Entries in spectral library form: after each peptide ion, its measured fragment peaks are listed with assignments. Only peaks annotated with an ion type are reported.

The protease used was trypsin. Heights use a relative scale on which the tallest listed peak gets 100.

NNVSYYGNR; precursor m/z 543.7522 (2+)
* 87.055	17% [a1]
* 112.087	1% [R-NH3 immonium]
* 136.075	12% [Y immonium]
* 158.092	4% [y1-NH3]
* 175.119	11% [y1]
* 201.098	9% [a2]
* 211.083	3% [b2-H2O]
* 212.066	33% [b2-NH3]
* 223.107	1% [SY-CO internal]
* 229.093	82% [b2]
* 251.102	1% [SY internal]
* 272.135	3% [y2-NH3]
* 300.167	2% [a3]
* 310.149	1% [b3-H2O]
* 311.134	11% [b3-NH3]
* 328.161	20% [b3]
* 329.158	5% [y3-NH3]
* 335.135	1% [YGN internal]
* 346.183	19% [y3]
* 384.155	1% [YYG internal]
* 397.185	2% [b4-H2O]
* 398.167	6% [b4-NH3]
* 492.218	6% [y4-NH3]
* 509.246	31% [y4]
* 672.308	31% [y5]
* 742.318	5% [y6-NH3]
* 759.341	100% [y6]
* 858.409	25% [y7]
Match probability: 0.99